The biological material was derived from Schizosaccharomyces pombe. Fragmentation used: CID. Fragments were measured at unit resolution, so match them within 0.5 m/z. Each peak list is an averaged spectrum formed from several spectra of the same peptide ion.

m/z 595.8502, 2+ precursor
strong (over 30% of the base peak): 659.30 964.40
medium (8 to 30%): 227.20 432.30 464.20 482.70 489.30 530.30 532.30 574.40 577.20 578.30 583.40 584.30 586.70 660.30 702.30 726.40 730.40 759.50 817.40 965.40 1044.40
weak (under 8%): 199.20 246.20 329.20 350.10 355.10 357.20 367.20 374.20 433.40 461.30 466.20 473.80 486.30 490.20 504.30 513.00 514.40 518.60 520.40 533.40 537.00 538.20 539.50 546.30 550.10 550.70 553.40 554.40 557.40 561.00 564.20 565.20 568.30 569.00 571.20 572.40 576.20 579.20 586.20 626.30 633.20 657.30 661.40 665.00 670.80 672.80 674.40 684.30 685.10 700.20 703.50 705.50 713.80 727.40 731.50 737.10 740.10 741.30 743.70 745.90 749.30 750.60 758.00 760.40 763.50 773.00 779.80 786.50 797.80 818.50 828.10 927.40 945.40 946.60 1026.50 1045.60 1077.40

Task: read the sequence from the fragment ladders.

Precursor m/z = 595.8502, charge = 2+, neutral mass = 1189.686 Da.

y series from the C-terminal end, starting value H2O + H+ (19.018):
y2 246.20: +227.18 = possibly A + R, or K/Q + V, or L/I + N
y3 432.30: +186.10 = W
y4 489.30: +57.00 = G
y6 659.30: +170.00 = possibly A + V, or G + L/I
y7 730.40: +71.10 = A
y8 817.40: +87.00 = S
y9 964.40: +147.00 = F
Beyond the last y ion, up to the whole peptide (MH+): 226.29 = possibly E + P, or L/I + L/I

b ladder from the N-terminus, baseline proton = 1.007:
b2 227.20: +226.19 = possibly E + P, or L/I + L/I
b3 374.20: +147.00 = F
b4 461.30: +87.10 = S
b5 532.30: +71.00 = A
b7 702.30: +170.00 = possibly A + V, or G + L/I
b8 759.50: +57.20 = G
b9 945.40: +185.90 = W
b10 1044.40: +99.00 = V
End of the b ladder to MH+ - H2O: 128.28 = K/Q

Sequence with mass gaps: {226.19}FSA{170.00}GWV(K/Q).

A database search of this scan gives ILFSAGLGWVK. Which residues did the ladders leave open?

- IL: calculated 226.168, observed 226.19
- GL: calculated 170.106, observed 170.00
Peptide mass: 1189.686 Da (calculated).

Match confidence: confident, 99%
What each peak is: 964.40 is y9; 659.30 is y6; 586.70 is precursor-H2O^2+; 817.40 is y8; 965.40 is y9 isotope; 489.30 is y4; 730.40 is y7; 482.70 is y9^2+; 227.20 is b2; 660.30 is y6 isotope; 532.30 is b5; 432.30 is y3; 1044.40 is b10; 702.30 is b7; 759.50 is b8; 530.30 is y10-H2O^2+; 945.40 is b9; 199.20 is a2; 818.50 is y8 isotope; 927.40 is b9-H2O; 571.20 is b6-H2O; 741.30 is b8-H2O; 684.30 is b7-H2O; 1045.60 is b10 isotope; 246.20 is y2; 760.40 is b8 isotope; 374.20 is b3; 490.20 is y4 isotope; 433.40 is y3 isotope; 533.40 is b5 isotope; 1026.50 is b10-H2O; 461.30 is b4